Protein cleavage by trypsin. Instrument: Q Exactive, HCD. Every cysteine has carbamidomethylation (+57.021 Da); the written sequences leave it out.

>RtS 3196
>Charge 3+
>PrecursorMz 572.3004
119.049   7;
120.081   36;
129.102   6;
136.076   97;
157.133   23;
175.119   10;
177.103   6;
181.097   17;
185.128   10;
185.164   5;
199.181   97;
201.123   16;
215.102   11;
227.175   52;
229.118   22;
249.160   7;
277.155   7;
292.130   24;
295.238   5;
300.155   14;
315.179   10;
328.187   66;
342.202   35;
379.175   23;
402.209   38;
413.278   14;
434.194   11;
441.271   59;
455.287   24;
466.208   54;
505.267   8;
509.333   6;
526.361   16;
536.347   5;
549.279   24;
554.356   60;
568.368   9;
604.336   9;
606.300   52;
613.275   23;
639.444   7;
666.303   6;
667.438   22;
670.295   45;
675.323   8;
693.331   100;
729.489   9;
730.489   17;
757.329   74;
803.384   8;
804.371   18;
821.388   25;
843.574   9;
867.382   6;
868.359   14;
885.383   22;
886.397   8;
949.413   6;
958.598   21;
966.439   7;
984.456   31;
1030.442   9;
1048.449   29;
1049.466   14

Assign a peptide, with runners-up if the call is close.
1. LIVDLIYQSGFSGM(ox)R | 99%

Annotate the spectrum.
120.081,imm(F)
136.076,imm(Y)
175.119,y1
199.181,a2
201.123,internal DL-CO
215.102,internal VD
227.175,b2
229.118,internal DL
249.160,internal IY-CO
277.155,internal IY
292.130,internal YQ
315.179,y3-CH4SO
328.187,internal IVD
342.202,internal DLI
379.175,y3
402.209,y4-CH4SO
413.278,a4
434.194,y8-H2O^2+
441.271,b4
466.208,y4
505.267,internal DLIY
526.361,a5
536.347,b5-H2O
549.279,y5-CH4SO
554.356,b5
606.300,y6-CH4SO
613.275,y5
639.444,a6
667.438,b6
670.295,y6
693.331,y7-CH4SO
757.329,y7
821.388,y8-CH4SO
867.382,y8-H2O
868.359,y8-NH3
885.383,y8
984.456,y9-CH4SO
1030.442,y9-H2O
1048.449,y9